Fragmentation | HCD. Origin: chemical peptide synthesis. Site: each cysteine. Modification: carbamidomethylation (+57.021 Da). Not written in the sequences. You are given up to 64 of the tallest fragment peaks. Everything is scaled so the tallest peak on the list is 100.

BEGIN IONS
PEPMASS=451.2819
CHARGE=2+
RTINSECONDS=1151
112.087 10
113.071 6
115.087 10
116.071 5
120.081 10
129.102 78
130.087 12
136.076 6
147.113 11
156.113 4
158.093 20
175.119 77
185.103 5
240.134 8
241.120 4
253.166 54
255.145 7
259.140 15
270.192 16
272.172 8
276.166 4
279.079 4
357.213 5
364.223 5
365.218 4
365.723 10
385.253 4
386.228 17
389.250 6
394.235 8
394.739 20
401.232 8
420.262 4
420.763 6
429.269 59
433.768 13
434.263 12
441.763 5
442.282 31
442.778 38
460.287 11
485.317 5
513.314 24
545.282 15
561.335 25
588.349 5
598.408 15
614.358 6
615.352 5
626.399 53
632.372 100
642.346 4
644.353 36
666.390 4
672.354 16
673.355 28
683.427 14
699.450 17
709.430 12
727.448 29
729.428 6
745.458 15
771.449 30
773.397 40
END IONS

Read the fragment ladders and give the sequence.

The 2+ precursor at m/z 451.2819 corresponds to a neutral mass of 900.549 Da.

y-ion ladder, read starting at the C-terminus, from H2O plus a proton (19.018):
y1 175.119: +156.101 = R
y2 276.166: +101.047 = T
y3 389.250: +113.084 = L/I
y4 460.287: +71.037 = A
y5 561.335: +101.048 = T
y6 632.372: +71.037 = A
Last y ion to MH+: 269.18 = a gap (could be L/I + R, in either order)

We read the b series from the N-terminus, starting from a proton (1.007):
b2 270.192: +269.185 = a gap (could be L/I + R, in either order)
b4 442.282: +172.090 = a gap (could be A + T, in either order)
b5 513.314: +71.032 = A
b6 626.399: +113.085 = L/I
b7 727.448: +101.049 = T
What is left from the last b ion to MH+ less water: 156.10 = R

Putting the steps together: [269.185]ATALTR. This is not a full sequence. Leu and Ile weigh the same, so both are written L.

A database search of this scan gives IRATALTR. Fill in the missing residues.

IR weighs 269.185, for the gap of 269.185.
The whole peptide comes to 900.550 Da, against 900.549 measured.

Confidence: 99%
Fragment ions: y6+ 632.372 | y1+ 175.119 | b2-NH3+ 253.166 | b6+ 626.399 | b4+ 442.282 | y7-NH3+ 771.449 | b7+ 727.448 | y5+ 561.335 | b5+ 513.314 | y1-NH3+ 158.093 | y7++ 394.739 | y7-NH3++ 386.228 | a7+ 699.450 | b2+ 270.192 | y2-NH3+ 259.140 | b7-H2O+ 709.430 | y4+ 460.287 | immonium R-NH3 112.087 | y6-H2O+ 614.358 | y3+ 389.250 | int ATAL 357.213 | y6-NH3+ 615.352 | a5+ 485.317 | b7++ 364.223 | y2+ 276.166